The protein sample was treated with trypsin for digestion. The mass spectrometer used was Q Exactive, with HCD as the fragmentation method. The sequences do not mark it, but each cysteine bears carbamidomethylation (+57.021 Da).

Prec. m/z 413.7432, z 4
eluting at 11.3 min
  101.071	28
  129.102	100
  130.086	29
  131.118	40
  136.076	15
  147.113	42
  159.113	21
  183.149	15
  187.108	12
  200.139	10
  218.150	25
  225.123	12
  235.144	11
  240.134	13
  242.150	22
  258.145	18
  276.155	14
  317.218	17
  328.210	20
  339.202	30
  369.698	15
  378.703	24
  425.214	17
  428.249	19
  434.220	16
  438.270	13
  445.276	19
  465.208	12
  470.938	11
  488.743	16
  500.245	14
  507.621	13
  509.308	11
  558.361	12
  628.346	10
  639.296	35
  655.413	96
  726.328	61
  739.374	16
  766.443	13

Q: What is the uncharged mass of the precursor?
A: Taking the proton mass 1.00728 off the m/z and then multiplying by 4 gives 1650.944 Da.

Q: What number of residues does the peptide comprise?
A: 15 amino acid residues.

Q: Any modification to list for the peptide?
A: No modification to report.

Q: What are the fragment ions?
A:
  101.07 imm Q
  129.10 y1-H2O+
  130.09 y1-NH3+
  147.11 y1+
  159.11 y3++
  200.14 y2-H2O+
  218.15 y2+
  225.12 b2-NH3+
  242.15 b2+
  317.22 y3+
  328.21 y6++
  339.20 y12++++
  428.25 y4-NH3+
  438.27 PLQV internal
  445.28 y4+
  470.94 y13+++
  509.31 PLQVA internal
  558.36 y5+
  655.41 y6+
  766.44 y7-NH3+

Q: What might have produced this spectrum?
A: LQGGKEQKQPLQVAK
ID confidence: 0.99